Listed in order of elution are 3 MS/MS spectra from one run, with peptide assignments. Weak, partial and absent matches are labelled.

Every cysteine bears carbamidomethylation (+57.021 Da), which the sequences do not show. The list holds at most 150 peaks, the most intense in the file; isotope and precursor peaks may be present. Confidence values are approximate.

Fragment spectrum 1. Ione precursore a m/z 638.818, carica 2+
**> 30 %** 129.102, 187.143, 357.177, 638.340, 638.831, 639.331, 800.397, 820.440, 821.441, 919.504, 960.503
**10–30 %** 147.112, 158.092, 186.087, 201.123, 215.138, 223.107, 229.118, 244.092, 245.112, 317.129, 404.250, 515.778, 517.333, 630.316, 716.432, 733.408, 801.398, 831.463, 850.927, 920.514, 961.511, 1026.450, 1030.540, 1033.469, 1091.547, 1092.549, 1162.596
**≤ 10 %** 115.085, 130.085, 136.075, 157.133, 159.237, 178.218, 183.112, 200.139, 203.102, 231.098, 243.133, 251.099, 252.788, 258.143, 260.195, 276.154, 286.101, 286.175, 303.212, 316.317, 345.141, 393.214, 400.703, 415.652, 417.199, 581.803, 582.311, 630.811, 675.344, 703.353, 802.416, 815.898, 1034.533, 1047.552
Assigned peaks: 129.102 y1-H2O, 130.085 y1-NH3, 147.112 y1, 158.092 a2, 186.087 b2, 303.212 y2, 317.129 b3, 581.803 y10 2+, 630.316 precursor-NH3 2+, 716.432 y6, 831.463 y7, 960.503 y8, 961.511 y8 isotope, 1091.547 y9, 1092.549 y9 isotope, 1162.596 y10
Match: NAMEDAQTLRK
How sure: very high, 99%
Molecular formula: C51H89N17O19S; Calculated monoisotopic mass: 1275.6241 Da; Explained intensity: 22%; Taxon: Homo sapiens; Stretches of unproven order: A6-L9

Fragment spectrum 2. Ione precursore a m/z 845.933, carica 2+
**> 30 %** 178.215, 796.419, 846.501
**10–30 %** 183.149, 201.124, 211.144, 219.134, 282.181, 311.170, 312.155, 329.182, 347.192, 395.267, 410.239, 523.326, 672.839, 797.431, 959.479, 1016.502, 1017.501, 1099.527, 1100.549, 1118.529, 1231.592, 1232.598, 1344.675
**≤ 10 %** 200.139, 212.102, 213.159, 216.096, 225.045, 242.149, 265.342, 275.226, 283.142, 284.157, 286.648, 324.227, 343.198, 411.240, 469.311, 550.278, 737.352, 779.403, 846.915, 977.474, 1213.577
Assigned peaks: 183.149 a2, 201.124 y2-H2O, 211.144 b2, 216.096 QS internal, 219.134 y2, 242.149 LQ internal, 282.181 PLA internal, 324.227 b3, 329.182 y3-H2O, 343.198 LQT internal, 347.192 y3, 395.267 b4, 410.239 PLAQ internal, 411.240 PLAQ internal isotope, 523.326 b5, 796.419 b8, 959.479 b9, 1016.502 b10, 1017.501 b10 isotope, 1213.577 b12-H2O, 1231.592 b12, 1232.598 b12 isotope, 1344.675 b13
Match: LPLAQSADYGTNLQTV
How sure: very high, 98%
Molecular formula: C74H119N19O26; Calculated monoisotopic mass: 1689.8574 Da; Explained intensity: 52%; Taxon: Homo sapiens; Stretches of unproven order: L1-P2, S6-D8, T11-N12, T15-V16

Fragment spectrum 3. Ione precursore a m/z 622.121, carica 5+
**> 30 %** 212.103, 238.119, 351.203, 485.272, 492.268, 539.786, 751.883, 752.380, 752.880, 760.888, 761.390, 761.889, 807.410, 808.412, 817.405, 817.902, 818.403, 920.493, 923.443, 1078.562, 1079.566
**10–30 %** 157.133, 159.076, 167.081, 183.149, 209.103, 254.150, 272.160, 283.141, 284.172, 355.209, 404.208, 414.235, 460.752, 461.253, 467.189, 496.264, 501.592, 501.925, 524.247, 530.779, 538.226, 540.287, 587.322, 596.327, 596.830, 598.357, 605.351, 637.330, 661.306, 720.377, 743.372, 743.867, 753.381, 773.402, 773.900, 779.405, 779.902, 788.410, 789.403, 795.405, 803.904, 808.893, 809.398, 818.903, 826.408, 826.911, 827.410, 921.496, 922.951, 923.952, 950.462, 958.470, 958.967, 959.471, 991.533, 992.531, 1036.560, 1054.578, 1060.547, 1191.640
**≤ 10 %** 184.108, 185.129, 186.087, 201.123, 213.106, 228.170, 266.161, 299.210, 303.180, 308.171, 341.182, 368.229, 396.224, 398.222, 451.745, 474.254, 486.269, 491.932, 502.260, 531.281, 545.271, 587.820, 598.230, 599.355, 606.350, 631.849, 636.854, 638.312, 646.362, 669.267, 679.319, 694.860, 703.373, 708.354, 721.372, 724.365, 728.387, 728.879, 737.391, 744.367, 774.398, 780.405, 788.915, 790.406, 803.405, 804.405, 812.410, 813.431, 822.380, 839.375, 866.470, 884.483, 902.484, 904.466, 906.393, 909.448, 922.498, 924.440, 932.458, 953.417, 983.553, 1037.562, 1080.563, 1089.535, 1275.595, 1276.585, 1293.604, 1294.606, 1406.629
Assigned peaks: 157.133 AL-CO internal, 159.076 SA internal, 184.108 PN-CO internal, 185.129 AL internal, 186.087 NA internal, 201.123 LS internal, 209.103 AH internal, 212.103 PN internal, 213.106 PN internal isotope, 228.170 b2, 254.150 ALS-H2O internal, 266.161 y2-H2O, 272.160 ALS internal, 283.141 PNA internal, 284.172 y2, 299.210 b3, 303.180 y5 2+, 308.171 VAH internal, 355.209 y3, 396.224 b4-H2O, 398.222 b8-H2O 2+, 404.208 y7 2+, 414.235 b4, 451.745 y8-H2O 2+, 460.752 y8 2+, 461.253 y8 2+ isotope, 474.254 y4-H2O, 485.272 b5, 491.932 y14 3+, 492.268 y4, 496.264 y9 2+, 501.592 b15 3+, 501.925 b15 3+ isotope, 502.260 b15 3+ 2nd isotope, 530.779 y10-H2O 2+, 531.281 y10-H2O 2+ isotope, 539.786 y10 2+, 540.287 y10 2+ isotope, 545.271 b16 3+, 587.322 b12-H2O 2+, 587.820 b12-H2O 2+ isotope, 596.327 b12 2+, 596.830 b12 2+ isotope, 598.357 b6, 599.355 b6 isotope, 605.351 y5, 606.350 y5 isotope, 631.849 y12 2+, 636.854 b13-H2O 2+, 694.860 b14-NH3 2+, 703.373 b14 2+, 720.377 y6, 728.387 y14-H2O 2+, 728.879 y14-NH3 2+, 737.391 y14 2+, 743.372 b15-NH3 2+, 743.867 b15-NH3 2+ isotope, 744.367 b15-NH3 2+ 2nd isotope, 751.883 b15 2+, 752.380 b15 2+ isotope, 752.880 b15 2+ 2nd isotope, 753.381 b15 2+ 3rd isotope, 789.403 y7-H2O, 790.406 y7-H2O isotope, 803.405 y23 3+, 807.410 y7, 808.412 y7 isotope, 808.893 b16-NH3 2+, 809.398 b16-NH3 2+ isotope, 817.405 b16 2+, 817.902 b16 2+ isotope, 818.403 b16 2+ 2nd isotope, 818.903 b16 2+ 3rd isotope, 866.470 b9-H2O, 884.483 b9, 902.484 y8-H2O, 920.493 y8, 921.496 y8 isotope, 922.498 y8 2nd isotope, 922.951 b18 2+, 958.470 b19 2+, 958.967 b19 2+ isotope, 959.471 b19 2+ 2nd isotope, 983.553 b10, 991.533 y9, 992.531 y9 isotope, 1060.547 y10-H2O, 1078.562 y10, 1079.566 y10 isotope, 1080.563 y10 2nd isotope, 1191.640 b12
Match: KVADALTNAVAHVDD(-18.01)MPNALSALSDLHAHK
How sure: low, 55%
Lower-ranked matches: KVADALTNAVAHVD(-18.01)DMPNALSALSDLHAHK, very low, 10%; KVADALT(-18.01)NAVAHVDDMPNALSALSDLHAHK, very low, 10%

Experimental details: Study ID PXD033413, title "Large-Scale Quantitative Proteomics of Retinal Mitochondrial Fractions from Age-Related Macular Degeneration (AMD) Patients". Sample: Homo sapiens. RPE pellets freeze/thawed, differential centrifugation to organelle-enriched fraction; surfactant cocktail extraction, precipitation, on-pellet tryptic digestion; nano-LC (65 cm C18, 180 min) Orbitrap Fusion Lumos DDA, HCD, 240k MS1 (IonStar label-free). The sample: material: retinal pigment epithelium, organelle-enriched fraction; clinical group: early AMD (Minnesota Grading System stage 2). Digestion enzyme: trypsin. Acquired on Orbitrap Fusion Lumos.